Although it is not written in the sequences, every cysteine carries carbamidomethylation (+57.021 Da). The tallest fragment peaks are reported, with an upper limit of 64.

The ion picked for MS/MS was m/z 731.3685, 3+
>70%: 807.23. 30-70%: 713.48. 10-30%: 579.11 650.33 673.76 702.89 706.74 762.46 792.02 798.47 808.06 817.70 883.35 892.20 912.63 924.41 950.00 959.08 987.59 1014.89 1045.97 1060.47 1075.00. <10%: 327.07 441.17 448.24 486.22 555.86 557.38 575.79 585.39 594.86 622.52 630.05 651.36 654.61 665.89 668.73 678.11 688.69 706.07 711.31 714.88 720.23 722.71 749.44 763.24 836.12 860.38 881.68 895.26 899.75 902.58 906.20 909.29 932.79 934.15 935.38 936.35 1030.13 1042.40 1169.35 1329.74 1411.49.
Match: NAEDAERISQELSVAGIDFK [0.99]
Modified residues: none
Elemental formula: C93H150N26O35
Bond coverage: 7 of 19
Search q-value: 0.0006
Protein: DNA helicase-2/ATP-dependent DNA helicase PcrA (C8U37_11446, A0A2T5IHK1)
Location: 645-664
Stretches of unproven order: N1-E6, R7-E11, L12-S13, I17-D18, F19-K20
Peak labels:
  807.23 b15^2
  713.48 b13-H2O^2
  579.11 y5
  650.33 y6
  798.47 b15-H2O^2
  950.00 b18^2
  836.12 b16^2
  749.44 y7
  722.71 b13^2
  651.36 y6+i
  630.05 b6
  622.52 b11^2

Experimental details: Sample origin: Trichococcus patagoniensis. Experimental condition: strain: DSM 18806T; material: cells; treatment: growth at 30 °C; extract: French press lysate, in-gel tryptic digest; fraction: gel slice a. Digestion was done with trypsin. The peptide ions were fragmented by CID; the mass spectrometer was LTQ Orbitrap. MS2 resolution: low (0.5 m/z tolerance).